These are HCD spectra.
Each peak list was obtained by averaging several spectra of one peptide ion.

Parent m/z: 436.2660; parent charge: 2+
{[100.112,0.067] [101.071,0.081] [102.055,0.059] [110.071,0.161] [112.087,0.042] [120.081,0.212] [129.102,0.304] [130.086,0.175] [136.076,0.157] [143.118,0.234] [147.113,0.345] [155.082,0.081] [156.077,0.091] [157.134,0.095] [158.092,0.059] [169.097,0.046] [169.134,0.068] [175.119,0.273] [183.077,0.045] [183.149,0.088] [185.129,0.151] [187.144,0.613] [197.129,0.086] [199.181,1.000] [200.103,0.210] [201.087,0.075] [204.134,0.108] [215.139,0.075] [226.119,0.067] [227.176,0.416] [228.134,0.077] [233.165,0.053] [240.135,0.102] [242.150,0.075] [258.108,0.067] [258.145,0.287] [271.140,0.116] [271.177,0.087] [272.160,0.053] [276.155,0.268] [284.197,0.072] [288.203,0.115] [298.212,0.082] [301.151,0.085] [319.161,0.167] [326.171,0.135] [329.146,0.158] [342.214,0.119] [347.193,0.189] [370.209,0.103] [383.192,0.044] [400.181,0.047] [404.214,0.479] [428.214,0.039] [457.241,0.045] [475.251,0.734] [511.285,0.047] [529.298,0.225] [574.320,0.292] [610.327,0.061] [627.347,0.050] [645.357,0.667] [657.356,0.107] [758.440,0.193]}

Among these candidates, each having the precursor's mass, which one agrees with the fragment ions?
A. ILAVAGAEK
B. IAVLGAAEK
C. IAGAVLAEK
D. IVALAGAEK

Candidate A. Matching b and y ions: 10 for A, 7 for B, 6 for C and 7 for D.

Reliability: 99%
Identified fragments: 199.181 -> a2, 475.251 -> y5, 645.357 -> y7, 404.214 -> y4, 227.176 -> b2, 147.113 -> y1, 129.102 -> y1-H2O, 574.320 -> y6, 258.145 -> y2-H2O, 276.155 -> y2, 200.103 -> internal AGA, 758.440 -> y8, 347.193 -> y3, 130.086 -> y1-NH3, 329.146 -> internal AGAE, 185.129 -> internal LA, 157.134 -> internal LA-CO, 298.212 -> b3, 228.134 -> internal VAG, 242.150 -> internal AVA, 201.087 -> internal AE, 284.197 -> internal LAV, 258.108 -> internal GAE, 102.055 -> immonium E, 627.347 -> y7-H2O, 457.241 -> y5-H2O, 183.077 -> internal AE-H2O